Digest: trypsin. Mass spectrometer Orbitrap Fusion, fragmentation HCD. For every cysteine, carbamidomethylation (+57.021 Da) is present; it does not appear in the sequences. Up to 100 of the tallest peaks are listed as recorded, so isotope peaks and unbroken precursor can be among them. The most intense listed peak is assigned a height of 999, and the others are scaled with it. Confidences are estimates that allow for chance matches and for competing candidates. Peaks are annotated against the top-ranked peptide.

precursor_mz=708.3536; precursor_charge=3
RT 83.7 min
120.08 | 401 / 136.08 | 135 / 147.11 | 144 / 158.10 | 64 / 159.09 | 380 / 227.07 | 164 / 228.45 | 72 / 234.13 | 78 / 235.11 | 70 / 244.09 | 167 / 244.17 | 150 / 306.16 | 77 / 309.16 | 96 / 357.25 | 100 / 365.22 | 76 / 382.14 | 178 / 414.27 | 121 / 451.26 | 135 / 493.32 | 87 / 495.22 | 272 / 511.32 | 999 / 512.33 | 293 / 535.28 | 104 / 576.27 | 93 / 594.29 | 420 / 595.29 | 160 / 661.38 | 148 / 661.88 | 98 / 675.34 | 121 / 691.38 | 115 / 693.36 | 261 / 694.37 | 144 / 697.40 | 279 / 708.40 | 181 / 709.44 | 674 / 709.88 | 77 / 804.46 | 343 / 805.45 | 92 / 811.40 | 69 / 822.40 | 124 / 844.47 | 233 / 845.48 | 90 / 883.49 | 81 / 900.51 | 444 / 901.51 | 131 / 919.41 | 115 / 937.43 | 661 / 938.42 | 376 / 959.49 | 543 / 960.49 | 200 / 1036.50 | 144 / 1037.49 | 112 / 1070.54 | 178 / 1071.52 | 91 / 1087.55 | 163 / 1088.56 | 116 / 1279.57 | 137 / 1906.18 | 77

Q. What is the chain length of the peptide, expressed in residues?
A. 18 residues in total.

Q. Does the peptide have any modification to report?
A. No, there is none to report.

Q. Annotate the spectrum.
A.
- y1, 147.11
- y3, 357.25
- y4, 414.27
- y5, 511.32
- y6, 697.40
- y7, 844.47
- y8, 959.49
- y9, 1087.55
- b3, 382.14
- b4, 495.22
- b5, 594.29
- b6, 693.36
- b7, 822.40
- b8, 937.43
- b9, 1036.50
- b11, 1279.57
- y9-17, 1070.54
- y9-18^2+, 535.28
- b2-18, 227.07
- b5-18, 576.27
- b6-18, 675.34
- b8-18, 919.41
- QD internal, 244.09
- PGPL internal, 365.22
- immonium F, 120.08
- immonium W, 159.09
- y5 iso1, 512.33
- b5 iso1, 595.29
- b6 iso1, 694.37
- y7 iso1, 845.48
- b8 iso1, 938.42
- y8 iso1, 960.49
- y9 iso1, 1088.56

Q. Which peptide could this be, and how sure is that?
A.
- EDHLVVEDVQDFWPGPLK | 99%

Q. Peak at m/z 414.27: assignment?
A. Assignment for m/z 414.27: y4, i.e. the last 4 residues (GPLK), charge 1+.

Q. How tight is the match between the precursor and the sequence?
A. Theoretical m/z 708.3530; mass error +0.9 ppm.

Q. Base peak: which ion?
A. At m/z 511.32 the ion is y5, which denotes the last 5 residues (PGPLK), charge 1+.